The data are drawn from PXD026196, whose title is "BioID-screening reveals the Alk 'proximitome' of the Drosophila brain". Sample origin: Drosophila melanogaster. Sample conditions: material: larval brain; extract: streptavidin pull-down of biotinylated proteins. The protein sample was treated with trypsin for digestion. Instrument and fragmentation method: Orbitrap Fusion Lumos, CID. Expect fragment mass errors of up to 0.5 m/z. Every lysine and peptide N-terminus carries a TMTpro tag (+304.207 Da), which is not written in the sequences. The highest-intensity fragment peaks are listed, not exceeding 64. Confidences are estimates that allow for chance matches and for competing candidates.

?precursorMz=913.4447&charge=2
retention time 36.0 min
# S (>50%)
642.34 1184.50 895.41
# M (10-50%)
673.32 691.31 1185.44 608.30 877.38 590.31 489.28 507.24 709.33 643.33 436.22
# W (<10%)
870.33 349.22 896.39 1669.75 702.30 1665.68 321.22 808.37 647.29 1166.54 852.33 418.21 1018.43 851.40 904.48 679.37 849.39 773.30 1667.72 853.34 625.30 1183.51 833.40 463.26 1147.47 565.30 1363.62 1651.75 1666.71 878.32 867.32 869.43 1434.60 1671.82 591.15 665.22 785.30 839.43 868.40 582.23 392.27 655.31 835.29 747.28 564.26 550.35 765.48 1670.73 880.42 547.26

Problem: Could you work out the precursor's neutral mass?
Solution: First m/z − 1.00728, then × 2: 1824.875 Da.

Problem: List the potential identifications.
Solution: SASEESSSDPQLER (0.99)

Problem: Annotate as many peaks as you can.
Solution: 392.27 is b1, 463.26 is b2, 550.35 is b3, 565.30 is y10-H2O²⁺, 625.30 is y5-NH3, 642.34 is y5, 643.33 is y5 13C, 673.32 is y12-H2O²⁺, 679.37 is b4, 808.37 is b5, 867.32 is a6, 877.38 is b6-H2O, 878.32 is b6-H2O 13C, 895.41 is b6, 896.39 is b6 13C, 904.48 is precursor-H2O²⁺, 1018.43 is y9, 1147.47 is y10, 1166.54 is b9-H2O, 1184.50 is b9, 1185.44 is b9 13C, 1363.62 is y12, 1651.75 is b13

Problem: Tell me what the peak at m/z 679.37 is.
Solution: The peak at m/z 679.37 belongs to b4, i.e. the first 4 residues (SASE), charge 1+.

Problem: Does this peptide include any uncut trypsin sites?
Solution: Missed sites: 0.

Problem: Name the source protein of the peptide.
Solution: Dynamin (shi, P27619), residues 635 to 648; it is shared, with other genes numbering 1.